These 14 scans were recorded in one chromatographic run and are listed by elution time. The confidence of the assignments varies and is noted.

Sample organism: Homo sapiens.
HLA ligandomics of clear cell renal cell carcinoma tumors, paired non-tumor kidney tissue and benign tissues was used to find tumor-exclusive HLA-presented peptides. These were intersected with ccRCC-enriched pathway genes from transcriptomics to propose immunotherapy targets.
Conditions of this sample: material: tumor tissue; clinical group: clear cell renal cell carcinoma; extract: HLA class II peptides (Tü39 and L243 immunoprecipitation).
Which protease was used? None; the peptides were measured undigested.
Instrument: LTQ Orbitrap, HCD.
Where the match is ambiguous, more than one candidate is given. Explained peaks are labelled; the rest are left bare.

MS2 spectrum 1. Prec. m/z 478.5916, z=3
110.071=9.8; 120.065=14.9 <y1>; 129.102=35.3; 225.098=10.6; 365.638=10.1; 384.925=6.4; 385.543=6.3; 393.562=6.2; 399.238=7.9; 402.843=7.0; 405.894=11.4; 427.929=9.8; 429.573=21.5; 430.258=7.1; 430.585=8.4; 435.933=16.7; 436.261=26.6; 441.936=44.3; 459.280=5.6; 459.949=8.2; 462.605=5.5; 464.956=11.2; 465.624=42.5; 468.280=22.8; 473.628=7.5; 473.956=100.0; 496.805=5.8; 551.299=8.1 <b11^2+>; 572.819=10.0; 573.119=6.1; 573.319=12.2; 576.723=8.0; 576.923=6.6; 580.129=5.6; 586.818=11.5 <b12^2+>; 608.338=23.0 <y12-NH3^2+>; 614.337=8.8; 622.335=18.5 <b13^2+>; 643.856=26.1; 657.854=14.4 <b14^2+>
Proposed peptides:
1. SGGGYRARPAKAAAT (probable)
Modifications: none | Calculated monoisotopic mass: 1432.7535 Da | Error: -0.4 ppm | Neutral mass: 1432.753 Da | Residues whose order the peaks leave open: S1-K11

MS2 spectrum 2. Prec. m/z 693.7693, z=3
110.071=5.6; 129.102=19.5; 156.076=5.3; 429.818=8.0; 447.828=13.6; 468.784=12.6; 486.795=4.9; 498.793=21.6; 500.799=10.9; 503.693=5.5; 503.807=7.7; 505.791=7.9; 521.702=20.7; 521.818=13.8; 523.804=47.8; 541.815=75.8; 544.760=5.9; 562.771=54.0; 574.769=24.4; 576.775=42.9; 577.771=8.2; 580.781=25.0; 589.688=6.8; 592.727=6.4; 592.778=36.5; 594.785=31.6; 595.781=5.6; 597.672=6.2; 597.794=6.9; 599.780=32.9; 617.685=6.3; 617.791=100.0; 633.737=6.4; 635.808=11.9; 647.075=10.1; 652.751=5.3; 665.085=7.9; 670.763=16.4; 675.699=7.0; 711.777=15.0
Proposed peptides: none found
Neutral mass: 2078.286 Da

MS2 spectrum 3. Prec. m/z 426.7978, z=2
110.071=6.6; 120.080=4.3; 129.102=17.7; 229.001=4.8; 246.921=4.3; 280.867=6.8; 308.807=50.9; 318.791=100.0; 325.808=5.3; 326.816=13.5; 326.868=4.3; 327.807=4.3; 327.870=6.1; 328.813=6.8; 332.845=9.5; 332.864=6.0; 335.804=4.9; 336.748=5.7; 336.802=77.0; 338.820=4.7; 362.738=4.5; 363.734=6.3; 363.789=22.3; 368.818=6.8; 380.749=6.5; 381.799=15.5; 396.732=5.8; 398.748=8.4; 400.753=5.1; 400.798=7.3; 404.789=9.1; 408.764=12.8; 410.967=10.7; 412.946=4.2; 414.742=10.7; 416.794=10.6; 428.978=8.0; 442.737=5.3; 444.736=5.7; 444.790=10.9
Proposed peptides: unidentified
Neutral mass: 851.581 Da

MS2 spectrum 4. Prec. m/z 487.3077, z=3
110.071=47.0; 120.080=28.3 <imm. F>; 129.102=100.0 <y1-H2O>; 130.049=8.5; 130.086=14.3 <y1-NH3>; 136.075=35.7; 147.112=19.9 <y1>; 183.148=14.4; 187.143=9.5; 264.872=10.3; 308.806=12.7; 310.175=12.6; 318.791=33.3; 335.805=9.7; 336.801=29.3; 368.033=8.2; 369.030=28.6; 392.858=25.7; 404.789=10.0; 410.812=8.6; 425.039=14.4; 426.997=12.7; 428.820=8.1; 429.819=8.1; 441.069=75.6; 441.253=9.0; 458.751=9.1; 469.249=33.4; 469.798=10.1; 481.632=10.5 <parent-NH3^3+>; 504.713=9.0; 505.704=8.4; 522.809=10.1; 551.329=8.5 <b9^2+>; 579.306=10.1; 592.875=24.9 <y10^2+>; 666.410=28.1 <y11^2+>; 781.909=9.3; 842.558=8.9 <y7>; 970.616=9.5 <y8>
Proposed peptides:
1. KFTLQKARQIVK (confident)
Modifications: none | Calculated monoisotopic mass: 1458.9035 Da | Error: -1.5 ppm | Neutral mass: 1458.901 Da | Residues whose order the peaks leave open: T3-L4, K6-Q9, I10-V11

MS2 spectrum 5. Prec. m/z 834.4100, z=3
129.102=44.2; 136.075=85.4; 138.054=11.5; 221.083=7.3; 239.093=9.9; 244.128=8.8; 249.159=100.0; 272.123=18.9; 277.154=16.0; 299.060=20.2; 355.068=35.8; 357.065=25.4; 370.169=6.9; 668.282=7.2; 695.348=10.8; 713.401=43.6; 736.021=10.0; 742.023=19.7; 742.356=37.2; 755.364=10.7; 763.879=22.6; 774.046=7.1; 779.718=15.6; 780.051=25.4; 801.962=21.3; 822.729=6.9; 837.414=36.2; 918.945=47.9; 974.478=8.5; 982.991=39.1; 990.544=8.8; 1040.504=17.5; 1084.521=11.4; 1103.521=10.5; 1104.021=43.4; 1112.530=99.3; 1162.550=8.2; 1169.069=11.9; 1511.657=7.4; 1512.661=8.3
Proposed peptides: none found
Neutral mass: 2500.208 Da

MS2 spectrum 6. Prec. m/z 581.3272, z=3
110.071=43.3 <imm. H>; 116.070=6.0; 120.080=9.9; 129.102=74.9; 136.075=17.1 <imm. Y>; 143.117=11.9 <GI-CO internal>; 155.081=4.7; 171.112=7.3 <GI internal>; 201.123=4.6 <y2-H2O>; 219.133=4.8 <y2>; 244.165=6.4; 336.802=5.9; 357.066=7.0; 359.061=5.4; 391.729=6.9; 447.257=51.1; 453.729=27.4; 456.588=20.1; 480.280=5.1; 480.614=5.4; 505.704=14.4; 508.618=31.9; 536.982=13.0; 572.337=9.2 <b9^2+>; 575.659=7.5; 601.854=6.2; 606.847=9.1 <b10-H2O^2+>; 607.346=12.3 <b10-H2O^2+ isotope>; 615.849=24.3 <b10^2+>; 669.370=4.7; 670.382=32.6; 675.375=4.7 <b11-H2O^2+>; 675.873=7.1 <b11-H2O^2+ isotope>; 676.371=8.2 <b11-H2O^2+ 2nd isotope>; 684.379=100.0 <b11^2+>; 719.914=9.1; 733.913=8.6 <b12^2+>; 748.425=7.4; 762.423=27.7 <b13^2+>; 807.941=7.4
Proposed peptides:
1. KPRSLRIYESHVGIS (probable)
Modifications: none | Calculated monoisotopic mass: 1740.9635 Da | Error: -2.1 ppm | Neutral mass: 1740.960 Da | Residues whose order the peaks leave open: K1-E9, I14-S15

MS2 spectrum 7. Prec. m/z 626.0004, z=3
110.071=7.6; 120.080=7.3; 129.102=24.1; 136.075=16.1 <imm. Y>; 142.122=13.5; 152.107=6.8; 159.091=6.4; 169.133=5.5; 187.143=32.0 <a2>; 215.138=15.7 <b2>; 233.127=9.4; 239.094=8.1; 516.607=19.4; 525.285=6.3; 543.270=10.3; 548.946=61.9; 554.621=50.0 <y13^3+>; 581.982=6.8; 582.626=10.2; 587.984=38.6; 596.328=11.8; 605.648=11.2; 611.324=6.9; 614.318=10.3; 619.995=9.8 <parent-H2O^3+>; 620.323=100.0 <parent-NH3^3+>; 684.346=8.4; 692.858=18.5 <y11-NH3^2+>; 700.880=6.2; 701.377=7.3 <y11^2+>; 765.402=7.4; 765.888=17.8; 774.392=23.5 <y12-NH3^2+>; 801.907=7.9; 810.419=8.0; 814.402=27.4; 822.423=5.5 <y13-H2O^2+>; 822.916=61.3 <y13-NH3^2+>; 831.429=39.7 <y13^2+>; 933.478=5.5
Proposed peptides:
1. LTPYAQRMERVLREN (possible)
Neutral mass: 1874.979 Da

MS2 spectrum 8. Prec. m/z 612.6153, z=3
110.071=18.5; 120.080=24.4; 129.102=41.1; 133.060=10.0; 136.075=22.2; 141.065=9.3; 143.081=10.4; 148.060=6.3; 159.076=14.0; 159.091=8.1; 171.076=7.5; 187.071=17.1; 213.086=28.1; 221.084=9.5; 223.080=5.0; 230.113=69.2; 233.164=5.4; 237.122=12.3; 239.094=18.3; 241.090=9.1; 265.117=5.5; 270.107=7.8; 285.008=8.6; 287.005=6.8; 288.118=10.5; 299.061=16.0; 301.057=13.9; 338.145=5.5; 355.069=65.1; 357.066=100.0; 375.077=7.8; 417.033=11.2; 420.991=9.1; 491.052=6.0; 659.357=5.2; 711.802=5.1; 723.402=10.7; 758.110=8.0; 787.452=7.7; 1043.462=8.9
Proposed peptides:
1. KVDGETASDSESRAESAP (possible)
Neutral mass: 1834.824 Da

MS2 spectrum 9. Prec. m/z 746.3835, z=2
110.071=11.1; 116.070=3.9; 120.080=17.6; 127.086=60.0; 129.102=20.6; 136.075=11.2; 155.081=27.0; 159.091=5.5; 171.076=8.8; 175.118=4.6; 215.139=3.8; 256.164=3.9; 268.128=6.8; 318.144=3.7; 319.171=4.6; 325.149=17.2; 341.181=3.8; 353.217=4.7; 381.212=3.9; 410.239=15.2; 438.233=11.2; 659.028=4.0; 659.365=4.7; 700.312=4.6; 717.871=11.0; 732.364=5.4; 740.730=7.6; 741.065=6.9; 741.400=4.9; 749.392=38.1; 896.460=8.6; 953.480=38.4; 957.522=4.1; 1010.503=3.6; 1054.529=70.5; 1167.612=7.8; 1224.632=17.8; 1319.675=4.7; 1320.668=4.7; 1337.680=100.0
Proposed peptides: not identified
Neutral mass: 1490.752 Da

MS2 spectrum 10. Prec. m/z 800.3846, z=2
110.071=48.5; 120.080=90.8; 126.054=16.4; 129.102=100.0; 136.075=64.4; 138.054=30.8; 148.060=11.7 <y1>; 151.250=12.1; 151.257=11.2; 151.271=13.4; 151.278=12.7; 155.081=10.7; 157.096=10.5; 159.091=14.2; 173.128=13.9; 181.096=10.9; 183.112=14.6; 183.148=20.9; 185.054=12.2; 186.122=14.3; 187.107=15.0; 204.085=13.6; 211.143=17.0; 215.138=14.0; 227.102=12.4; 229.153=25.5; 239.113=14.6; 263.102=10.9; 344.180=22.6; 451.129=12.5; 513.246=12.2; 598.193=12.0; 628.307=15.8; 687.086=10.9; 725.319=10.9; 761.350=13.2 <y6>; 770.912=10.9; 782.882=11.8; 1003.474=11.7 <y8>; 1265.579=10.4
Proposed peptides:
1. KEGNPAEINVERDE (possible)
Neutral mass: 1598.755 Da

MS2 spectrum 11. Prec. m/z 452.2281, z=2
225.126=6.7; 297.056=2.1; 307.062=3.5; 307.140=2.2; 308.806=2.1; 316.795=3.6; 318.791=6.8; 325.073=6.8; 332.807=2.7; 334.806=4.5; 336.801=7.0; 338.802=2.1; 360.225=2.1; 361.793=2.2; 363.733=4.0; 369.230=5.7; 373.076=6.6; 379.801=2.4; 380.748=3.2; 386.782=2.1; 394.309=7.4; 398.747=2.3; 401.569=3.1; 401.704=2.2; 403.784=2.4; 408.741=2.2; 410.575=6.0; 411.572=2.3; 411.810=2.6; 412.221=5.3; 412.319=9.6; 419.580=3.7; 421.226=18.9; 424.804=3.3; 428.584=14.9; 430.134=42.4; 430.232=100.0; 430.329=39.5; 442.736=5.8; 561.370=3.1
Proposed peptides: unknown
Neutral mass: 902.442 Da

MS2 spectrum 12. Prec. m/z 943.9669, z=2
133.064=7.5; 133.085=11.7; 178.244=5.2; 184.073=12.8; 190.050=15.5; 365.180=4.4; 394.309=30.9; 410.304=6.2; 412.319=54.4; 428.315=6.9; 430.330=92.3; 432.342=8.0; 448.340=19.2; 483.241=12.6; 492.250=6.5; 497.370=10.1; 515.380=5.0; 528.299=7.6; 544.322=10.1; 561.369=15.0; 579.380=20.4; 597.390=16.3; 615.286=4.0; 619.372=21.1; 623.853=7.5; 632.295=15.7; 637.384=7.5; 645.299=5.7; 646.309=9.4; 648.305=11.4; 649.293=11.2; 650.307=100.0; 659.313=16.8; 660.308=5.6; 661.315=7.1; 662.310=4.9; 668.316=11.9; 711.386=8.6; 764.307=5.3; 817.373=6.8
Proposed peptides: not identified
Neutral mass: 1885.919 Da

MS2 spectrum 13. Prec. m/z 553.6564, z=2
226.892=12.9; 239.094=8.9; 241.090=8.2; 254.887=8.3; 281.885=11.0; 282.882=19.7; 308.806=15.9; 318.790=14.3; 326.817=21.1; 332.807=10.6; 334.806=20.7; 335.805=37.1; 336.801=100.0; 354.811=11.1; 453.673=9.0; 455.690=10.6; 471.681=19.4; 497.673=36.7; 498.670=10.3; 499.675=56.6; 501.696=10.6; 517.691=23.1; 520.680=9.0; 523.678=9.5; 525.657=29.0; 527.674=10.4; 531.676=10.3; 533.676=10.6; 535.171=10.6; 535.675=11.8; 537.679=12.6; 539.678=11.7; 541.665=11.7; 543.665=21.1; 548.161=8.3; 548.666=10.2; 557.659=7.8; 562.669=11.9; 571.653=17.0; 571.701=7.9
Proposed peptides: unassigned
Neutral mass: 1105.298 Da

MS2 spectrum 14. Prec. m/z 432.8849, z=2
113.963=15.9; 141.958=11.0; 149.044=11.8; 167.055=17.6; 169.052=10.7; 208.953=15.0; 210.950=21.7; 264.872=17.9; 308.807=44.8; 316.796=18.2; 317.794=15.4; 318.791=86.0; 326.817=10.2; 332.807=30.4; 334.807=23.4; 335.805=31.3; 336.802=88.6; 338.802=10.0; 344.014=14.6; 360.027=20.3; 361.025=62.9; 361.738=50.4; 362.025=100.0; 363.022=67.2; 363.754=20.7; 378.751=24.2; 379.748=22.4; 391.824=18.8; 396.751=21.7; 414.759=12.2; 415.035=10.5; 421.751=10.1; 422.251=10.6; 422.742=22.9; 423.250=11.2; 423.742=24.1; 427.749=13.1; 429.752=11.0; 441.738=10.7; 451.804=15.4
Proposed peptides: unassigned
Neutral mass: 863.755 Da